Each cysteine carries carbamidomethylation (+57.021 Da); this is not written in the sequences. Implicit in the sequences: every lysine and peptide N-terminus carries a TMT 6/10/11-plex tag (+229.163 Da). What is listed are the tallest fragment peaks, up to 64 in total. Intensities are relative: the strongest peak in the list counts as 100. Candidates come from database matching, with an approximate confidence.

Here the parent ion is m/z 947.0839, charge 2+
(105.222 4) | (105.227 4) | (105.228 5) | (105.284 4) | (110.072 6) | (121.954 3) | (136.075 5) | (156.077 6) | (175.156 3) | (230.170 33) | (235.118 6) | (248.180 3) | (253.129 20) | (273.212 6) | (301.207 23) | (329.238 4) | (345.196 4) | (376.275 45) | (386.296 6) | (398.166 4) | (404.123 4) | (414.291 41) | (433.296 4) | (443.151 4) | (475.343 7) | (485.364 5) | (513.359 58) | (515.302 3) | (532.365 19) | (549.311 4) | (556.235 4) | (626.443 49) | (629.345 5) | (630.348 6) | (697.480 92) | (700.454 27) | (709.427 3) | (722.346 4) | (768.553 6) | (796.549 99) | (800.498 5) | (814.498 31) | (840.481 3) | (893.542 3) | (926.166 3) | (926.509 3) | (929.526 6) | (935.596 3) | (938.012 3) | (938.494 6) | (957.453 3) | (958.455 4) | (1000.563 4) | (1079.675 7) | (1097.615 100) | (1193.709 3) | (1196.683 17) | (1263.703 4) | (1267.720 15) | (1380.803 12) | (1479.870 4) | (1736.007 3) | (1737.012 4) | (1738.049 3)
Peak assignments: 230.170 tag ion; 273.212 a1; 301.207 b1; 376.275 y1; 386.296 a2; 398.166 internal PADN; 414.291 b2; 475.343 y2; 485.364 a3; 513.359 b3; 532.365 y3; 549.311 y9^2; 626.443 b4; 697.480 b5; 700.454 y5; 768.553 a6; 796.549 b6; 814.498 y6; 929.526 y7; 1000.563 y8; 1079.675 b9; 1097.615 y9; 1193.709 b10; 1196.683 y10; 1267.720 y11; 1380.803 y12; 1479.870 y13
First choice: ALVLAVPADNPAGVK (confident)
Monoisotopic mass: 1892.1501 Da
Bonds covered: 13 of 14
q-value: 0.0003
Organism: Oceanidesulfovibrio marinus
Precursor neutral mass: 1892.153 Da
Specificity: one end was not made by the enzyme

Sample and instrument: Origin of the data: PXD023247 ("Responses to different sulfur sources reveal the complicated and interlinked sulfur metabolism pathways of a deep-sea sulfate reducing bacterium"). Sample: Oceanidesulfovibrio marinus. Recorded for this sample: run type: fraction series; strain: CS1; material: cells. Digestion: trypsin. How were the spectra acquired? On Q Exactive Plus, using HCD.